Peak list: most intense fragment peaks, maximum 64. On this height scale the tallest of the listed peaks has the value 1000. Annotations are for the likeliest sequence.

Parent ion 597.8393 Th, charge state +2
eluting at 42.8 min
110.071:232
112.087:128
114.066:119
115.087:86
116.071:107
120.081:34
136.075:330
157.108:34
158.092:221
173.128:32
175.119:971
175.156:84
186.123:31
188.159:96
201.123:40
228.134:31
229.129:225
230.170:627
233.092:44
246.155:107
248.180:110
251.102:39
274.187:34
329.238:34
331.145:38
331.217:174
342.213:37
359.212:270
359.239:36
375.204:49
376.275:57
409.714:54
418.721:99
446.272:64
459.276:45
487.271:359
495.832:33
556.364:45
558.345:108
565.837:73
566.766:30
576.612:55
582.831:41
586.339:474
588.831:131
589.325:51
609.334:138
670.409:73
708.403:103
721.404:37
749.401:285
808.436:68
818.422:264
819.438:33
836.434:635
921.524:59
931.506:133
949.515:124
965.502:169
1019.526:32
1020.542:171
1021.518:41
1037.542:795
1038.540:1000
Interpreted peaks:
| m/z | ion |
|---|---|
| 175.119 | y1 |
| 246.155 | y2 |
| 359.239 | y3 |
| 446.272 | y4 |
| 609.334 | y5 |
| 708.403 | y6 |
| 359.212 | b1 |
| 487.271 | b2 |
| 586.339 | b3 |
| 749.401 | b4 |
| 836.434 | b5 |
| 949.515 | b6 |
| 157.108 | y1-H2O |
| 158.092 | y1-NH3 |
| 229.129 | y2-NH3 |
| 342.213 | y3-NH3 |
| 819.438 | y7-NH3 |
| 818.422 | b5-H2O |
| 931.506 | b6-H2O |
| 331.217 | a1 |
| 459.276 | a2 |
| 558.345 | a3 |
| 721.404 | a4 |
| 808.436 | a5 |
| 921.524 | a6 |
| 588.831 | parent-H2O 2+ |
| 589.325 | parent-NH3 2+ |
| 173.128 | SI-CO internal |
| 201.123 | SI internal |
| 228.134 | QV internal |
| 233.092 | YS-H2O internal |
| 251.102 | YS internal |
| 112.087 | Imm-R-NH3 |
| 136.075 | Imm-Y |
| 230.170 | intact tag |
Best candidate: [TMT6plex]-EQVYSIAR
Certainty: 99%
Modifications: a TMT 6/10/11-plex tag on the N-terminus
Calculated mass: 1193.6607 Da
Error: +2.8 ppm
Explained intensity: 63%
Bonds covered: 7 of 7
Protein: 60S ribosomal protein L12, putative (PF3D7_0517000, Q8I3T8)
Termini: one end was not made by the enzyme

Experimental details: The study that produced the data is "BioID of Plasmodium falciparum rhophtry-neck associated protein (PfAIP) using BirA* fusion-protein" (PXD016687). The sample analysed here came from Plasmodium falciparum. Experimental condition: material: schizont-infected erythrocytes; genotype: PfAIP-2xFKBP-GFP with mCherry-FRB-BirA* ligase; extract: streptavidin enrichment of biotinylated proteins; method: TMT labelling, nanoLC-MS/MS Q Exactive Plus, positive DDA; mixed samples: rapalog-treated and untreated. Digested with trypsin.